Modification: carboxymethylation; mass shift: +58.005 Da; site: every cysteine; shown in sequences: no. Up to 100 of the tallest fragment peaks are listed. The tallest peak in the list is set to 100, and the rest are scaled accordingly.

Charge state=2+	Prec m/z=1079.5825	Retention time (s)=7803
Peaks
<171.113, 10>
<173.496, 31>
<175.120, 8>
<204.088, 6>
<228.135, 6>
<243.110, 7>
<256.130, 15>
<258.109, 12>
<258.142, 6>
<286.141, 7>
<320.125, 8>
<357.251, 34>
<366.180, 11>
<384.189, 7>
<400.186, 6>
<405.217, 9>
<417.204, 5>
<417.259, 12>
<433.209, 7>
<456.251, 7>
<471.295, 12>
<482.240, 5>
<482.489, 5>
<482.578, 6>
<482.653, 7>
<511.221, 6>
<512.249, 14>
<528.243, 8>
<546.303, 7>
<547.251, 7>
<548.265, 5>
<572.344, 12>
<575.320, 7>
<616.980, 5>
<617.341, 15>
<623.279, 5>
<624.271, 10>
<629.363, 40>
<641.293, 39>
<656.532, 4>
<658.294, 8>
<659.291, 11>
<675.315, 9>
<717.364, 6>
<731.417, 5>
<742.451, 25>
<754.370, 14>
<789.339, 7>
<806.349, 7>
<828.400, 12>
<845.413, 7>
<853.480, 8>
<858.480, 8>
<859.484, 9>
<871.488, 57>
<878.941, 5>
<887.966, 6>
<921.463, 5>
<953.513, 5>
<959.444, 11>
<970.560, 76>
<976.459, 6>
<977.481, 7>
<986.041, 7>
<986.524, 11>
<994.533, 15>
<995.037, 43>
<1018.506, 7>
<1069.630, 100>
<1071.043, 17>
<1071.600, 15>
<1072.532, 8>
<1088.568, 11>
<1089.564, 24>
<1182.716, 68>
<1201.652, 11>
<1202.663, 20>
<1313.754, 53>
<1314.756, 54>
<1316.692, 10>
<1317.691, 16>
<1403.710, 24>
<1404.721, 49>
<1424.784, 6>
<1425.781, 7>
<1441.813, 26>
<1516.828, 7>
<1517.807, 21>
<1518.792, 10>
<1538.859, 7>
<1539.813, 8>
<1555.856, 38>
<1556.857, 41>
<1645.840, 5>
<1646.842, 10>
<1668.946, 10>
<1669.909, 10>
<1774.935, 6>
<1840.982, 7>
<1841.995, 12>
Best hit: AVFN[Deamidated]GLNQMIVVELGTNPLK
Certainty: high
Formula: C97H160N24O29S; Calculated monoisotopic mass: 2157.1504 Da; Mass error: +0.0 ppm; Cleavages seen: 16 of 19; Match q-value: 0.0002; Observed mass: 2157.150 Da
Peak assignments:
  171.113 b2
  228.135 int. LN
  243.110 int. NQ
  286.141 int. N[Deamidated]GL
  320.125 int. FN[Deamidated]G
  357.251 y3
  400.186 int. N[Deamidated]GLN
  405.217 a4
  433.209 b4
  471.295 y4
  572.344 y5
  629.363 y6
  717.364 b7
  742.451 y7
  828.400 b8-NH3
  845.413 b8
  853.480 y8-H2O
  871.488 y8
  970.560 y9
  976.459 b9
  994.533 y18 2+
  1069.630 y10
  1182.716 y11
  1313.754 y12
  1314.756 y12 isotope
  1424.784 y13-NH3
  1425.781 y13-NH3 isotope
  1441.813 y13
  1555.856 y14
  1556.857 y14 isotope
  1668.946 y15
  1840.982 y17
  1841.995 y17 isotope

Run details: Sample from Sus scrofa. Recorded for this sample: material: vocal fold; treatment: decellularized. Digestion protease: trypsin. Which instrument? Orbitrap Fusion.